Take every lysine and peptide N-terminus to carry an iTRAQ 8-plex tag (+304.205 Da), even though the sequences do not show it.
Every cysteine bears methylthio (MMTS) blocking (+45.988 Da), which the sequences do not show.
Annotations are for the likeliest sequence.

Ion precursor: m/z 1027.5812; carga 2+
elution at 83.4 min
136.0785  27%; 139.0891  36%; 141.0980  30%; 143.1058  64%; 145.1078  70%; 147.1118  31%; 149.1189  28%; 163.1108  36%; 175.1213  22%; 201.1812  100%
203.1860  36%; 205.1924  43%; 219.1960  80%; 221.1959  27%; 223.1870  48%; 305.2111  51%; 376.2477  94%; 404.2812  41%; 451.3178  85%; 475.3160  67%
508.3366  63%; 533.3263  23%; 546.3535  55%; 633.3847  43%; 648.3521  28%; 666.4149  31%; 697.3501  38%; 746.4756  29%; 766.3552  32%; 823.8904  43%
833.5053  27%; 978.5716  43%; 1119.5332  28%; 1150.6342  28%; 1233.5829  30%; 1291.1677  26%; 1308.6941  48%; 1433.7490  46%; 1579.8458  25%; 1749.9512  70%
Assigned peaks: 451.32 y1 | 508.34 y2 | 978.57 y6 | 1150.63 y8 | 1308.69 y10 | 1579.85 y13 | 376.25 b1 | 475.32 b2 | 546.35 b3 | 633.38 b4 | 746.48 b5 | 833.51 b6 | 1433.75 b12 | 305.21 whole tag
ID: AVASISAGN(+0.98)DELIGK (prob. 98%)
Calculated mass: 2053.1517 Da
Mass error: -1.9 ppm
Explained intensity: 40%
Neutral mass: 2053.148 Da
Residues whose order the peaks leave open: G8-N9, D10-L12

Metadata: Organisms in this study: Lupinus albus and Lupinus mutabilis. Recorded for this sample: material: embryonic axes; time: 96 h in vitro culture; medium: Heller medium. Enzymatic digestion was performed using trypsin. Instrument | Q Exactive.